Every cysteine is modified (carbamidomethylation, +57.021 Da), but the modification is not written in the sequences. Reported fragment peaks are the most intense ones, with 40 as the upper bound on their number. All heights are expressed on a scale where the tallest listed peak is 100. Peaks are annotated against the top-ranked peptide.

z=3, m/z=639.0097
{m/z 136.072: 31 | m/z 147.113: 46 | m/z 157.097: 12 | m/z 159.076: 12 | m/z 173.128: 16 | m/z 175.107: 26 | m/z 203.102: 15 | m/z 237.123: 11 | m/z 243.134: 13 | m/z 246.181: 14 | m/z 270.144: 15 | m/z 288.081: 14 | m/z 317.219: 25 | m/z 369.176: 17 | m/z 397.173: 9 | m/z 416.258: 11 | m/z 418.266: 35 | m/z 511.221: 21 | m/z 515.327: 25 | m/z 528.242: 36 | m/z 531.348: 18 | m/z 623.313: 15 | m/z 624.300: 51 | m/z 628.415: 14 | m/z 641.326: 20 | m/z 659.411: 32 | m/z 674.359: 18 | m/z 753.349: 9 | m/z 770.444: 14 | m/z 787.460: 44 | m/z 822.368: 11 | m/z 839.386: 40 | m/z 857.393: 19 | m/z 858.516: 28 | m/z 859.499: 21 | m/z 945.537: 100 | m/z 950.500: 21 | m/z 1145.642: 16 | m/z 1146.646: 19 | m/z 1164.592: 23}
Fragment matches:
| m/z | ion |
|---|---|
| 147.113 | y1 |
| 246.181 | y2 |
| 317.219 | y3 |
| 418.266 | y4 |
| 531.348 | y5 |
| 659.411 | y6 |
| 787.460 | y7 |
| 858.516 | y8 |
| 945.537 | y9 |
| 1145.642 | y11 |
| 528.242 | b5 |
| 641.326 | b6 |
| 857.393 | b8 |
| 770.444 | y7-NH3 |
| 397.173 | b4-NH3 |
| 511.221 | b5-NH3 |
| 623.313 | b6-H2O |
| 624.300 | b6-NH3 |
| 753.349 | b7-NH3 |
| 839.386 | b8-H2O |
| 157.097 | int(GV) |
| 159.076 | int(SA) |
| 243.134 | int(IE) |
| 1146.646 | y11 M+1 |
ID: QEGVNIESLSAQQLTAVK
Probability: 0.99
PTMs: none | Formula: C81H139N23O30 | Monoisotopic mass: 1914.0058 Da | Mass error: +0.8 ppm | Share of listed intensity explained: 69% | From protein: Prefoldin subunit 5 (SMACR_00487, A0A8S9A386) | Order not shown by the fragments: Q1-N5

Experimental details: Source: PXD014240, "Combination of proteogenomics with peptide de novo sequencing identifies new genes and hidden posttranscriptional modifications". The biological source of the sample is Sordaria macrospora. The sample: strain: R19027 (wild type); genotype: wild type; genome: PRJNA391581; material: mycelium; time: 7 days; medium: BMM liquid medium; method: trypsin digestion, pH 8. The protease here was trypsin.